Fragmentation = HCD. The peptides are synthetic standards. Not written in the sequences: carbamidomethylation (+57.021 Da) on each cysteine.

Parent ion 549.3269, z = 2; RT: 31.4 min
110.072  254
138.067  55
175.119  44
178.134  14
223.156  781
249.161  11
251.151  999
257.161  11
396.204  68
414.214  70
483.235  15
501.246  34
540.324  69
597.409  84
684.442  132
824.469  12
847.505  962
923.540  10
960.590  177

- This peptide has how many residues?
  Length: 9 residues.

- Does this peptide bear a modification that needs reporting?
  No, none to report.

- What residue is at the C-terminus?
  R, that is, arginine.

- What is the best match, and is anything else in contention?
  1) HIYSPIIVR (99%)

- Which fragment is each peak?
  imm. H: 110.072
y1: 175.119
a2: 223.156
b2: 251.151
y2-NH3: 257.161
b3-H2O: 396.204
b3: 414.214
b4-H2O: 483.235
b4: 501.246
prec-H2O^2: 540.324
y5: 597.409
y6: 684.442
b7: 824.469
y7: 847.505
b8: 923.540
y8: 960.590